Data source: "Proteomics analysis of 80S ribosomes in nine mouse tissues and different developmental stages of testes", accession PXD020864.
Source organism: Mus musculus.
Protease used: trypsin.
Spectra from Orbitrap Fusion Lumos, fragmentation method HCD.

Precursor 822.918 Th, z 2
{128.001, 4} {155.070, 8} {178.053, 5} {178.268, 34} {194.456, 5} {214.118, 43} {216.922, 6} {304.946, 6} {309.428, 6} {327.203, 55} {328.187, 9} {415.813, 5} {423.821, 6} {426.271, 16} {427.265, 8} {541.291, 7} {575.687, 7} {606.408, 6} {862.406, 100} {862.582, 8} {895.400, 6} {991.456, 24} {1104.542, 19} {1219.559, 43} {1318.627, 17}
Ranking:
1. [Carbamyl]-AVLVDLEPGTMDSVR (40%)
Peak identities:
{128.001, 4} [n/a] {155.070, 8} [n/a] {178.053, 5} [n/a] {178.268, 34} [n/a] {194.456, 5} [n/a] {214.118, 43} [b2+] {216.922, 6} [n/a] {304.946, 6} [n/a] {309.428, 6} [n/a] {327.203, 55} [b3+] {328.187, 9} [LVD internal] {415.813, 5} [n/a] {423.821, 6} [n/a] {426.271, 16} [b4+] {427.265, 8} [n/a] {541.291, 7} [b5+] {575.687, 7} [n/a] {606.408, 6} [n/a] {862.406, 100} [y8+] {862.582, 8} [n/a] {895.400, 6} [n/a] {991.456, 24} [y9+] {1104.542, 19} [y10+] {1219.559, 43} [y11+] {1318.627, 17} [y12+]